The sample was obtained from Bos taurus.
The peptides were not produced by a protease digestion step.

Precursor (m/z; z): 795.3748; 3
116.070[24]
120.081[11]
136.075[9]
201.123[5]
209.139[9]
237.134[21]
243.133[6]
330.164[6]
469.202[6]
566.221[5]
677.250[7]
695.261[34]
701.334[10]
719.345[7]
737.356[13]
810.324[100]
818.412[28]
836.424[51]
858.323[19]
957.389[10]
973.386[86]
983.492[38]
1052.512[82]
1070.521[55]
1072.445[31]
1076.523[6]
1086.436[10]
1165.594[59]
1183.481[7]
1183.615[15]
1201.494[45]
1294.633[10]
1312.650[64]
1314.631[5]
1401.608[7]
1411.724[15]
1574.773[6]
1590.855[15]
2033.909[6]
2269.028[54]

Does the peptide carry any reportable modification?
No modification to report.

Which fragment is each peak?
y1 = 116.07, y4 = 469.20, y7 = 810.32, y8 = 973.39, y9 = 1072.45, y10 = 1201.49, y12 = 1401.61, b2 = 237.13, b7 = 737.36, b8 = 836.42, b9 = 983.49, b10 = 1070.52, b11 = 1183.62, b12 = 1312.65, b13 = 1411.72, b14 = 1574.77, b20 = 2269.03, y5-H2O = 566.22, y6-H2O = 695.26, y10-H2O = 1183.48, b7-H2O = 719.35, b8-H2O = 818.41, b10-H2O = 1052.51, b11-H2O = 1165.59, b12-H2O = 1294.63, a2 = 209.14, int SI = 201.12, int IE = 243.13, int SIE = 330.16, F immonium = 120.08, Y immonium = 136.08

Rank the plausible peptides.
HVPQTSSVFSIEVYPEDHSEP, 99%

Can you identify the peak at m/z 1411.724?
The peak at m/z 1411.724 is assigned to b13, which represents the first 13 residues (HVPQTSSVFSIEV), charge 1+.

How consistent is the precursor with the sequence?
Referenced to the computed m/z of 795.3729, the error is +2.4 ppm.